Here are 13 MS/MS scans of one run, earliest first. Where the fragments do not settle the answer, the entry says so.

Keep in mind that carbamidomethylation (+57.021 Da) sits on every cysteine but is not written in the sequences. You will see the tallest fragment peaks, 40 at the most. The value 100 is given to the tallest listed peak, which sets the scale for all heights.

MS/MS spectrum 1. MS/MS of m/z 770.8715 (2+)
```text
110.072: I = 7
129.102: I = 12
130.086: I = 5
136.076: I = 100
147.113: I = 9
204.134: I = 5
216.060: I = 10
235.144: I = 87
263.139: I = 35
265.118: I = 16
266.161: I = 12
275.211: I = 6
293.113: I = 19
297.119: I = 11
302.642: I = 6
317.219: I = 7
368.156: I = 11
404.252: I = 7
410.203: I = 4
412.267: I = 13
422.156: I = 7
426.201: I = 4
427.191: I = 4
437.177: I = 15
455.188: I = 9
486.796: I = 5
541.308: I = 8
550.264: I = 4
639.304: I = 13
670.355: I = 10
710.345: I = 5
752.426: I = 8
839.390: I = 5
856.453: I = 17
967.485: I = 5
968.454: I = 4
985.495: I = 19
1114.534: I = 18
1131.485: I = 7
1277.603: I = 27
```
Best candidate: YVYEESVEEHKK isolated at M+1, 99%
Theoretical neutral mass: 1538.7253 Da; Explained intensity: 78%
Fragment matches: imm. Y (136.076); a2 (235.144); b2 (263.139); y10 (1277.603); y8 (985.495); int YE (293.113); y9 (1114.534); y7 (856.453); int YE-CO (265.118); y3 (412.267); y10++ (639.304); int HK (266.161); y1-H2O (129.102); y5 (670.355); y1 (147.113); y4 (541.308); imm. H (110.072); int YEE (422.156); y2 (275.211); y1-NH3 (130.086); y8-H2O (967.485); b3 (426.201)

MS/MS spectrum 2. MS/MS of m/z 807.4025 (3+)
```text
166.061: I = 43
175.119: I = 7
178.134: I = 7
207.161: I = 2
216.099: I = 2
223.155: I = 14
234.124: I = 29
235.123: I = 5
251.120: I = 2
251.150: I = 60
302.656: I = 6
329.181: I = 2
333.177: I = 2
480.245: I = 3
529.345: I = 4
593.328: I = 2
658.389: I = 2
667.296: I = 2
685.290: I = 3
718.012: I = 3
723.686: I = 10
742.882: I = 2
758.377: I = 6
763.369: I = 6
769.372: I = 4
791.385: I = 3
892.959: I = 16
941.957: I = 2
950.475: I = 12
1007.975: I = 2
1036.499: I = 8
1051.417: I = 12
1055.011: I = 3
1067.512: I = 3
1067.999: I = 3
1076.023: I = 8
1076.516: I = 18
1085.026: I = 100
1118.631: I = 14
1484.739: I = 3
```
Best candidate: IHPGDDSGRHNDANFKEQLLR isolated at M+1, 99%
Theoretical neutral mass: 2418.1789 Da; Explained intensity: 65%
Fragment matches: y19++ (1085.026); b2 (251.150); y19-NH3++ (1076.516); y15++ (892.959); y9 (1118.631); a2 (223.155); y16++ (950.475); y19+++ (723.686); y19-H2O++ (1076.023); y18++ (1036.499); y1 (175.119); y20+++ (769.372); y4 (529.345); y12++ (742.882); y5 (658.389); y16-NH3++ (941.957)

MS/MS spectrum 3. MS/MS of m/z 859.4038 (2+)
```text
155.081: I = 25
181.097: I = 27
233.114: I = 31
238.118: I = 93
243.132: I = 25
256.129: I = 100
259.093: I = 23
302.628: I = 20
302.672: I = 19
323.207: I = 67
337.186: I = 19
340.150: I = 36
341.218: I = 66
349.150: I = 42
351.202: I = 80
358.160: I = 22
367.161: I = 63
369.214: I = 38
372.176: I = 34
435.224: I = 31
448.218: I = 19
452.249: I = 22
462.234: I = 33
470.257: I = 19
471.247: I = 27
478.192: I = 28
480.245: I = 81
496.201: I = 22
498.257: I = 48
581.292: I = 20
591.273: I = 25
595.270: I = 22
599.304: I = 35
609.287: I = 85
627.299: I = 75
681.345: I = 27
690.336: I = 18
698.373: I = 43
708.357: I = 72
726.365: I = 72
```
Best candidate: Q[Deamidated]VEETNEVNDGDIVR, 30%; alternatively QVEETNEVNDGDIVR isolated at M+1, 30%; alternatively something else, 40%
Either deamidation, or the instrument picked a heavier isotope.
Fragment matches (best match): b3-H2O (340.150); y8-H2O++ (435.224); b3 (358.160)

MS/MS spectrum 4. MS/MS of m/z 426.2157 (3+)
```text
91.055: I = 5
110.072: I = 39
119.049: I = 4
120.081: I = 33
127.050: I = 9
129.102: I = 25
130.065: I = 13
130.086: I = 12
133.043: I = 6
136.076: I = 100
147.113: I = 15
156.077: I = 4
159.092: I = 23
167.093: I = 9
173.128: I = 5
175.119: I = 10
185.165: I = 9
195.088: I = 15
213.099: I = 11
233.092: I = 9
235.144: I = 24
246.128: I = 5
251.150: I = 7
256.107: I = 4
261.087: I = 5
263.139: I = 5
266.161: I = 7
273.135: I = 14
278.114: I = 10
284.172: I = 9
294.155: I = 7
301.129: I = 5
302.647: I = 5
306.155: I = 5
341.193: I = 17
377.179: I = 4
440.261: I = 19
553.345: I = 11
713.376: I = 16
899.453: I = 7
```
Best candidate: VYNWCIVGHK isolated at M+1, 99%
Theoretical neutral mass: 1274.6230 Da; Explained intensity: 74%
Fragment matches: imm. Y (136.076); imm. H (110.072); y1-H2O (129.102); a2 (235.144); imm. W (159.092); y4 (440.261); y3 (341.193); y6 (713.376); y1 (147.113); int GH (195.088); int NW-CO (273.135); y1-NH3 (130.086); y5 (553.345); int YN (278.114); y2 (284.172); int GH-CO (167.093); y2-H2O (266.161); y7 (899.453); int VGH (294.155); imm. C(cam) (133.043); b2 (263.139); int NW (301.129); b3 (377.179)

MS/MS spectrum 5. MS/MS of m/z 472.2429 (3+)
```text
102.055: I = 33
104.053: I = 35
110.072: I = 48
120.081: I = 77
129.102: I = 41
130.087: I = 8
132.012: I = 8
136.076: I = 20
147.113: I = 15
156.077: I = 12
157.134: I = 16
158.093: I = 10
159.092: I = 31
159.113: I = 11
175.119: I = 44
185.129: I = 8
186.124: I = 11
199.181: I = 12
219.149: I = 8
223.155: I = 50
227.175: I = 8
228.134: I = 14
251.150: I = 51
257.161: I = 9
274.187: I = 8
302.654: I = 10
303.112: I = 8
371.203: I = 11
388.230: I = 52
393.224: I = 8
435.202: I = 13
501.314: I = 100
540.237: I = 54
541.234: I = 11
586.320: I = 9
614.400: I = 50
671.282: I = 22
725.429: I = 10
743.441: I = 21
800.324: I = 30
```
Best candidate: HISSDMEILNVR isolated at M+1, 99%
Theoretical neutral mass: 1412.7082 Da; Explained intensity: 67%
Fragment matches: y4 (501.314); b5 (540.237); y3 (388.230); b2 (251.150); a2 (223.155); y5 (614.400); imm. H (110.072); y1 (175.119); imm. M (104.053); imm. E (102.055); b7 (800.324); b6 (671.282); y6 (743.441); int LN (228.134); int IL-CO (199.181); y3-NH3 (371.203); y6-H2O (725.429); y1-NH3 (158.093); y2-NH3 (257.161); y2 (274.187); int IL (227.175)

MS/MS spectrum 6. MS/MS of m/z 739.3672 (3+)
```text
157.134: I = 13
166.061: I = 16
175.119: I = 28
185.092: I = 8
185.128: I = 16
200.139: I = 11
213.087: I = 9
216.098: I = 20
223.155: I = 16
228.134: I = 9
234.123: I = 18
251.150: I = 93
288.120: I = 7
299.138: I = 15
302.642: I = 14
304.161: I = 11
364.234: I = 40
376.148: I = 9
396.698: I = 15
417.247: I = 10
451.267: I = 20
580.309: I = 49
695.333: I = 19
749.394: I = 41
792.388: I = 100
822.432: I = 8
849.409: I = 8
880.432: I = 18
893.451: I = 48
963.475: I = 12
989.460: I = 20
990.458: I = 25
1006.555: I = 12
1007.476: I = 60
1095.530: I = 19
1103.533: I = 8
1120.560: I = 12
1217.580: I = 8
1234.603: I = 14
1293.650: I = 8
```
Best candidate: LHISPSNMTNLNTPDYIER isolated at M+1, 99%
Theoretical neutral mass: 2214.0739 Da; Explained intensity: 79%
Fragment matches: y6 (792.388); b2 (251.150); y8 (1007.476); y4 (580.309); b7 (749.394); b3 (364.234); y1 (175.119); y8-NH3 (990.458); int TN (216.098); b4 (451.267); y8-H2O (989.460); b10 (1095.530); y5 (695.333); b8 (880.432); a2 (223.155); y6++ (396.698); y10 (1234.603); y9 (1120.560); b9-H2O (963.475); y2 (304.161); int NL-CO (200.139); y3 (417.247); int PDY (376.148); int NL (228.134); int PD (213.087); y9-NH3 (1103.533); int SP (185.092); y10-NH3 (1217.580)

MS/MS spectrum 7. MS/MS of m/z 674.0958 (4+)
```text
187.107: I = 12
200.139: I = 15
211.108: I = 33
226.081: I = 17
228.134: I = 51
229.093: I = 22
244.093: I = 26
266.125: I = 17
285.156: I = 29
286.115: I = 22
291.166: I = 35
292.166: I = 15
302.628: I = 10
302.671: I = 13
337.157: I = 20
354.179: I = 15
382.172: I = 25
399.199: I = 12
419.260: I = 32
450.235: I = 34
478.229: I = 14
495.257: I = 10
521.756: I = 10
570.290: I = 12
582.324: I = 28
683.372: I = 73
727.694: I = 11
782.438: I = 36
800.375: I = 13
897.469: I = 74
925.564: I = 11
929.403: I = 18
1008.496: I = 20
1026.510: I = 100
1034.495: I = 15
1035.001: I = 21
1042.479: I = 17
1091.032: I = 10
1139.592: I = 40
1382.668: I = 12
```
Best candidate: LNNGLIAGHAYSVNELEDVTYKGSK isolated at M+1, 98%
Theoretical neutral mass: 2691.3504 Da; Explained intensity: 86%
Fragment matches: y9 (1026.510); y8 (897.469); y6 (683.372); b2 (228.134); y10 (1139.592); y7 (782.438); y3 (291.166); int TYKG (450.235); b2-NH3 (211.108); y4 (419.260); int NGL (285.156); y5 (582.324); int NE (244.093); b4-NH3 (382.172); int NNG (286.115); int NN (229.093); y19++ M+1 (1035.001); y9-H2O (1008.496); int AGH (266.125); int NE-H2O (226.081); int YK (292.166); a2 (200.139); y19++ (1034.495); b4 (399.199); y12 (1382.668); int SV (187.107); y10++ (570.290); y20+++ (727.694); y20++ (1091.032); b5-NH3 (495.257)

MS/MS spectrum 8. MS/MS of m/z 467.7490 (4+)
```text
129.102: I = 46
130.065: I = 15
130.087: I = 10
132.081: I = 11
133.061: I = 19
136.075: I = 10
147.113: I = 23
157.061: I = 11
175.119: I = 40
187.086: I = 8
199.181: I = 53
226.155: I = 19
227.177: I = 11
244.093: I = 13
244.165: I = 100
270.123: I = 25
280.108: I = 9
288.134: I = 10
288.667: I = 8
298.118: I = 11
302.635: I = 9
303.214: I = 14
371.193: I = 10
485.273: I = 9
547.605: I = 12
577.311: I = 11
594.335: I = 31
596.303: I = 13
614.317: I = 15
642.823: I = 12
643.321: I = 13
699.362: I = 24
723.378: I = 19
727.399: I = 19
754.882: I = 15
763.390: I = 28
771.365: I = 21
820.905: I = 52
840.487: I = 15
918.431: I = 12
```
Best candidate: LLDQIREEFEQYKR isolated at M+1, 99%
Theoretical neutral mass: 1865.9636 Da; Explained intensity: 44%
Fragment matches: a2 (199.181); y12++ (820.905); y1 (175.119); y4 (594.335); y11++ (763.390); y10++ (699.362); y5 (723.378); y11-NH3++ (754.882); y2 (303.214); int DQ (244.093); y9++ M+1 (643.321); y12+++ (547.605); y9++ (642.823); b2 (227.177); y4-NH3 (577.311); imm. Y (136.075)

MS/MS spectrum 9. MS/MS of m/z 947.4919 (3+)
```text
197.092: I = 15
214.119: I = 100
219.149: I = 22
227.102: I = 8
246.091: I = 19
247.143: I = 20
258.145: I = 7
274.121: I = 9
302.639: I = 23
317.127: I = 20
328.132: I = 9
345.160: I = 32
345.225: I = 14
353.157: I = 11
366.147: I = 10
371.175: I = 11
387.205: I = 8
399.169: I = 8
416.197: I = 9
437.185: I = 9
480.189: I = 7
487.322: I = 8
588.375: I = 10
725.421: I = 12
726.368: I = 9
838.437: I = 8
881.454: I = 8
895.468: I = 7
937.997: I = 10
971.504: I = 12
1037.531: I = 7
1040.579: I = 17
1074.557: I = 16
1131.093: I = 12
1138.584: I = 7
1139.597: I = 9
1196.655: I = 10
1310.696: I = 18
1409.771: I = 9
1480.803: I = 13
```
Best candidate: VNMAYLCIIGSHAVNGVSEVHTNILK isolated at M+1, 99%
Theoretical neutral mass: 2838.4521 Da; Explained intensity: 73%
Fragment matches: b2 (214.119); b3 (345.160); int NMA (317.127); int NM (246.091); y12 (1310.696); y9 (1040.579); y20++ (1074.557); b2-NH3 (197.092); y14 (1480.803); y21++ (1131.093); y6 (725.421); int HTN (353.157); y5 (588.375); y11 (1196.655); y18++ (937.997); int MAY (366.147); y13 (1409.771); b3-NH3 (328.132); b4 (416.197); int LC (274.121); int YLC (437.185); y17++ (881.454); int LCI (387.205); b4-NH3 (399.169); y4 (487.322); int IGS (258.145); int NMAY (480.189)

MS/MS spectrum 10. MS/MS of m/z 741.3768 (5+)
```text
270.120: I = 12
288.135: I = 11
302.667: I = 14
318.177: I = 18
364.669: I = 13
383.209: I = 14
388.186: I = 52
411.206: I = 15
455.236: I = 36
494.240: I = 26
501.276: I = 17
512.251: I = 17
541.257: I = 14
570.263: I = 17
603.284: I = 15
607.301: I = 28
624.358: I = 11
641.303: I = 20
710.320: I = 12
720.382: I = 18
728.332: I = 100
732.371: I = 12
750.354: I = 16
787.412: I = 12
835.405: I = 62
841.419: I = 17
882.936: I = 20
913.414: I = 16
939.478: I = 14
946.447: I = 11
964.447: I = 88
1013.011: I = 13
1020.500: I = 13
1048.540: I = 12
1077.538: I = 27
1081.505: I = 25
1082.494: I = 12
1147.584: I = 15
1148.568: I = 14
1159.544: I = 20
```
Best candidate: QIWTLYTEEKNPTAFLLQNHLGNFLSADHNGK isolated at M+3, 60%; alternatively QIWTLYTEEKN[Deamidated]PTAFLLQNHLGNFLSADHNGK isolated at M+2, 25%; alternatively something else, 15%
Either deamidation, or the instrument picked a heavier isotope.
Fragment matches (best match): y7 (728.332); y4 (455.236); y16++ (882.936); y11 (1159.544); y6 (641.303); y3 (318.177); y8 (841.419); y5 (570.263); b4-NH3 (512.251); b3-NH3 (411.206); y21++ (1147.584); y17++ (939.478); y7++ (364.669); y18++ (1013.011); y7-H2O (710.320); y19++ (1048.540); b6-H2O (787.412); b5-H2O (624.358); int WT (288.135)

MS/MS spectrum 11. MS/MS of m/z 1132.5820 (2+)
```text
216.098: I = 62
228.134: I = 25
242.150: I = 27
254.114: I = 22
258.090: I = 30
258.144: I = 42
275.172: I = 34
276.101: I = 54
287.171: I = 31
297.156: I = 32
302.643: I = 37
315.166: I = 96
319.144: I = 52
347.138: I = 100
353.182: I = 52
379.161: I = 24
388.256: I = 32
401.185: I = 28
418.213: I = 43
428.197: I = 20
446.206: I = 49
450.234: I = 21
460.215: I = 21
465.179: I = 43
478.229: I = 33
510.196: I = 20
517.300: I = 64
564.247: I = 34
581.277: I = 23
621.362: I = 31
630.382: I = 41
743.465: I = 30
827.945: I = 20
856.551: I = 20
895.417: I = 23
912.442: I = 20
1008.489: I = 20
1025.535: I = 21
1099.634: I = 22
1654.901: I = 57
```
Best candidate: MSGAVYPSNSGLNELLIEIQK isolated at M+1, 99%
Theoretical neutral mass: 2262.1566 Da; Explained intensity: 62%
Fragment matches: b4 (347.138); int SGAV (315.166); y4 (517.300); int SGA (216.098); y15 (1654.901); b3 (276.101); a4 (319.144); b5 (446.206); a5 (418.213); y2-NH3 (258.144); y5 (630.382); y2 (275.172); y3 (388.256); y6 (743.465); b3-H2O (258.090); int IQ (242.150); int LN (228.134); y9 (1099.634); y7 (856.551); b5-H2O (428.197)

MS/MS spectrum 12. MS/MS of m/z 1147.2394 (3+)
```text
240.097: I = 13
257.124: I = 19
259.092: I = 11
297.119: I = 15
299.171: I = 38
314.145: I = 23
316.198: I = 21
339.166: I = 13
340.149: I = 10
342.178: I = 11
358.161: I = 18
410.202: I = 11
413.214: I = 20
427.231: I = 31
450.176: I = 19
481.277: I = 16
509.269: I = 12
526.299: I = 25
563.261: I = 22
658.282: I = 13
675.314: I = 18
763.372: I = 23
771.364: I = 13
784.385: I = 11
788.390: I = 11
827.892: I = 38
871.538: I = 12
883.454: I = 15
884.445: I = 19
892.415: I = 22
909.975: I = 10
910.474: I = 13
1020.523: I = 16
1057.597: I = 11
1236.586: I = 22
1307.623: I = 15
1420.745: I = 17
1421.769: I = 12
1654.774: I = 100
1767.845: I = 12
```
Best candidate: LGQQVEEVIDFANNLLPSYASEKESIICDR isolated at M+2, 85%; alternatively something else, 15%
Theoretical neutral mass: 3436.6821 Da; Explained intensity: 70%
Fragment matches: y14 (1654.774); y14++ (827.892); b3 (299.171); b4 (427.231); b5 (526.299); int GQQ (314.145); y6 (763.372); y4 (563.261); y10 (1236.586); y7 (892.415); int GQQV (413.214); int QQ (257.124); y3 (450.176); int VEE (358.161); y8 (1020.523); y11 (1307.623); b8 (883.454); y15 (1767.845); b5-NH3 (509.269); b4-NH3 (410.202); int EE (259.092); int NNL (342.178); b7 (784.385); int VEE-H2O (340.149)

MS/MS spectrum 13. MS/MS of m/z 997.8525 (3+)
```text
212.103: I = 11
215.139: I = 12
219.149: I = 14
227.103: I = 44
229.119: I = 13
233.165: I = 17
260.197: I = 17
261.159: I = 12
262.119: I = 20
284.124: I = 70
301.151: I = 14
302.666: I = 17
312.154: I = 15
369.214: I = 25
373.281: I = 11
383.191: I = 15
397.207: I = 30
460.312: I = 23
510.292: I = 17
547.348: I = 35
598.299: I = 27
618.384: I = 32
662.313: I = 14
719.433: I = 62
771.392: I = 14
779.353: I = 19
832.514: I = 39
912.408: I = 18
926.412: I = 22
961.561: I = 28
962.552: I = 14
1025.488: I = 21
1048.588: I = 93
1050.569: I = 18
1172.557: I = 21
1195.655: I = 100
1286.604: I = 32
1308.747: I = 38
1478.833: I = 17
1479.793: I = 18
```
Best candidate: VFKDGDSYLFNPEGLLFSEITASSLLK isolated at M+1, 99%
Theoretical neutral mass: 2989.5325 Da; Explained intensity: 80%
Fragment matches: y11 (1195.655); y10 (1048.588); int PEG (284.124); y7 (719.433); int PE (227.103); y8 (832.514); y12 (1308.747); y5 (547.348); y6 (618.384); b11 (1286.604); int PEGL (397.207); y9 (961.561); y4 (460.312); b10 (1172.557); b9 (1025.488); int FN (262.119); b8 (912.408); y14 (1478.833); y2 (260.197); int LF-CO (233.165); int PEGLL (510.292); b6 (662.313); a2 (219.149); int KDG (301.151); int LF (261.159); int IT (215.139); int NP (212.103); y3 (373.281)

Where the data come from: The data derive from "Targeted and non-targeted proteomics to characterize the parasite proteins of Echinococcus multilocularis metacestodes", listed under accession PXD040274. The sample analysed here came from Echinococcus multilocularis. The study characterises the proteome of in vitro grown Echinococcus multilocularis metacestodes, comparing vesicle tissue, vesicle fluid and conditioned culture medium, plus vesicle fluid from infected mice, and uses targeted proteomics to follow uptake of HA-tagged antigen B subunits. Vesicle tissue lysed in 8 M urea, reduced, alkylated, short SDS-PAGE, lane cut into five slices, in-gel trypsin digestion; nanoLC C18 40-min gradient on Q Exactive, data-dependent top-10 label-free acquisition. Experimental condition: material: metacestode vesicle tissue; method: nanoLC C18, Q Exactive, data-dependent label-free. Digestion was done with trypsin. Fragmentation technique: HCD.